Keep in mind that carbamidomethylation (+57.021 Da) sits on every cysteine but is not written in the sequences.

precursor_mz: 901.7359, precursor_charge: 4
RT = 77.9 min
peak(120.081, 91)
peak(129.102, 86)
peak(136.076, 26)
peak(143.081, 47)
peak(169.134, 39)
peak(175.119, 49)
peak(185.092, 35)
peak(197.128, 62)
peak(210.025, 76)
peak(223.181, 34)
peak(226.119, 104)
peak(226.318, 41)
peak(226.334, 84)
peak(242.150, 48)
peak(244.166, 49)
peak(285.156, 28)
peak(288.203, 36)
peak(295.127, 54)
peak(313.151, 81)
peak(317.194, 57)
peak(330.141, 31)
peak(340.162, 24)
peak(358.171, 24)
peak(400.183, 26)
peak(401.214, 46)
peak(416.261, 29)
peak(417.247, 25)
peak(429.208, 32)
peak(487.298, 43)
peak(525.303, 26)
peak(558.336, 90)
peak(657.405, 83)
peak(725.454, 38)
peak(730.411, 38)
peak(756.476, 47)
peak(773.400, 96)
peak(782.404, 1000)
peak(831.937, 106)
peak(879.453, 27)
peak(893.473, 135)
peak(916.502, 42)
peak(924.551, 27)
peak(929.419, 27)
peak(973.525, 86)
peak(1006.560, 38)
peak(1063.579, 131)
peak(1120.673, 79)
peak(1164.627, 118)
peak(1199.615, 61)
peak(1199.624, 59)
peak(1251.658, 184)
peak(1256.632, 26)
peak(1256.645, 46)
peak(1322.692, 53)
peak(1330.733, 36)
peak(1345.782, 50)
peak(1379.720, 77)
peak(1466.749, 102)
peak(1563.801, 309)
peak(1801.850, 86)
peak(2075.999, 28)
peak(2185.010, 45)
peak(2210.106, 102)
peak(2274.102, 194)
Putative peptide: EAKPVPQEPQILPSVSTEQEAPQPVQAPASLLPK
Match probability: 0.60
Annotated peaks: 244.166 y2, 725.454 y7, 924.551 y9, 1120.673 y11, 1345.782 y13, 525.303 b5, 879.453 b8, 1330.733 b12, 129.102 y1-H2O, 893.473 y17-NH3 2+
Apparently also in the isolation window: GAGAASSTDSLDTLSNGPEGCVVAAVAAR (3+, m/z 902.10): 175.119 y1, 317.194 y3, 416.261 y4, 487.298 y5, 558.336 y6, 657.405 y7, 756.476 y8, 916.502 y9, 973.525 y10, 1199.615 y12, 1256.645 y13

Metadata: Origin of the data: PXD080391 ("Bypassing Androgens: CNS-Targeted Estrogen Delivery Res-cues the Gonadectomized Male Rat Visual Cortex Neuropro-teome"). Organism(s): Rattus norvegicus. The sample: strain: Brown Norway; material: visual cortex. Protease for the digest: trypsin. Recorded on Orbitrap Exploris 480.